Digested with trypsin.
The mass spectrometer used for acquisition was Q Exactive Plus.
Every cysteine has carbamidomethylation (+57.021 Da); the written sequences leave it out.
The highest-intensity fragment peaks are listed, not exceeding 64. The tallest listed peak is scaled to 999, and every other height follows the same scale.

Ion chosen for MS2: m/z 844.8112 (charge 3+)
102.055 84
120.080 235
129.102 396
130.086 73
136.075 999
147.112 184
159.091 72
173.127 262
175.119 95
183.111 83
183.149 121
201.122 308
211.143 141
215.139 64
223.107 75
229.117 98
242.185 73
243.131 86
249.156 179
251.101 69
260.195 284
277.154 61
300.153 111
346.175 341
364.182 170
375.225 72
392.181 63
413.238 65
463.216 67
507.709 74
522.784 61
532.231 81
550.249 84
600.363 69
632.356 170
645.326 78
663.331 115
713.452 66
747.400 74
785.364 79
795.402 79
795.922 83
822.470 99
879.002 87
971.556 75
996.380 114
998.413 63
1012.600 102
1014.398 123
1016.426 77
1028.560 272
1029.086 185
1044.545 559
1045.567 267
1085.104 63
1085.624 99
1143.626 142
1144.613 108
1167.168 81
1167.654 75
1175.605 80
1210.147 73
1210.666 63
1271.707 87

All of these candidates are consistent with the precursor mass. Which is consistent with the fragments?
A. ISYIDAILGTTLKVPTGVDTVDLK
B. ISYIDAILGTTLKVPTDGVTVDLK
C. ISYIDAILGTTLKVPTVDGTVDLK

Answer: C
Matched b and y ion counts: 14 for A, 14 for B and 16 for C.

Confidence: 99%
Peak annotations: 129.102 -> y1-18 | 130.086 -> y1-17 | 136.075 -> imm Y | 147.112 -> y1 | 173.127 -> a2 | 183.111 -> b2-18 | 201.122 -> b2 | 215.139 -> TL internal | 223.107 -> SY-28 internal | 229.117 -> ID internal | 242.185 -> y2-18 | 249.156 -> YI-28 internal | 251.101 -> SY internal | 260.195 -> y2 | 277.154 -> YI internal | 300.153 -> IDA internal | 346.175 -> b3-18 | 364.182 -> b3 | 375.225 -> y3 | 392.181 -> YID internal | 413.238 -> IDAI internal | 463.216 -> YIDA internal | 522.784 -> y10^2 | 632.356 -> y6 | 645.326 -> b6-18 | 663.331 -> b6 | 747.400 -> y7 | 822.470 -> y16^2 | 879.002 -> y17^2 | 1028.560 -> y20^2 | 1044.545 -> y10 | 1085.104 -> y21^2 | 1143.626 -> y11 | 1210.147 -> y23^2 | 1271.707 -> y12